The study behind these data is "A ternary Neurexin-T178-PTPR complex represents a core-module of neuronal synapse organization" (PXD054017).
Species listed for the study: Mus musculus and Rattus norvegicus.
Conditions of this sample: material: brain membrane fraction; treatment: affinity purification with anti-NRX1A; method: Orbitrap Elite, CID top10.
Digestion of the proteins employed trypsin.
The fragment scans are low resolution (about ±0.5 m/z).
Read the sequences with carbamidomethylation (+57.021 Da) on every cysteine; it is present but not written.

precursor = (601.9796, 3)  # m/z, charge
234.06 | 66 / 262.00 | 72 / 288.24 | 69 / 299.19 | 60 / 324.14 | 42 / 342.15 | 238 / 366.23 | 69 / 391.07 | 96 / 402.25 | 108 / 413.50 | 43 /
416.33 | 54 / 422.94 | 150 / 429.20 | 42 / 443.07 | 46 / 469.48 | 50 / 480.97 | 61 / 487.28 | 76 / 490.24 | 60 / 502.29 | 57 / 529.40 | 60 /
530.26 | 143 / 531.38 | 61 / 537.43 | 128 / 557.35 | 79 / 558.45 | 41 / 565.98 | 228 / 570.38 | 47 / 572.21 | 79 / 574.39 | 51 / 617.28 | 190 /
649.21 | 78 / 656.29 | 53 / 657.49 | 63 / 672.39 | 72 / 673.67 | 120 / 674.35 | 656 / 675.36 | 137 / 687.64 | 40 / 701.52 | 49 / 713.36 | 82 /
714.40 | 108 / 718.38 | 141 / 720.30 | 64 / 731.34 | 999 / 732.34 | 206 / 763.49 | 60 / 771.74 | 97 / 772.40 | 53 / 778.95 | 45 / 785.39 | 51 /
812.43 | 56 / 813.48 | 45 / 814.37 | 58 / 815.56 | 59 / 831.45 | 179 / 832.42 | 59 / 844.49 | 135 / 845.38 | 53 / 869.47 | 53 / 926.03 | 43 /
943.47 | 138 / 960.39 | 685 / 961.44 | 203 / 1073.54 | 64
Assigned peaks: 288.24 [y2], 402.25 [y3], 530.26 [y4], 617.28 [y5], 674.35 [y6], 731.34 [y7], 844.49 [y8], 422.94 [y8^2], 487.28 [y9^2], 771.74 [y14^2], 262.00 [b2], 391.07 [b3], 490.24 [b4], 718.38 [b6], 831.45 [b7], 960.39 [b8], 1073.54 [b9], 537.43 [b9^2], 565.98 [b10^2], 815.56 [b15^2], 656.29 [y6-H2O], 713.36 [y7-H2O], 714.40 [y7-NH3], 814.37 [b7-NH3], 943.47 [b8-NH3], 234.06 [a2], 531.38 [y4 M+1], 675.36 [y6 M+1], 732.34 [y7 M+1], 832.42 [b7 M+1], 961.44 [b8 M+1]
Proposed sequence: NFEVDLLEIGGSQNLR, probability 99%
Modifications: none; Formula: C78H126N22O27; Calculated mass: 1802.9163 Da; Explained intensity: 73%; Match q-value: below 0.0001; Observed mass: 1802.917 Da; Order not shown by the fragments: N1-F2, D5-L6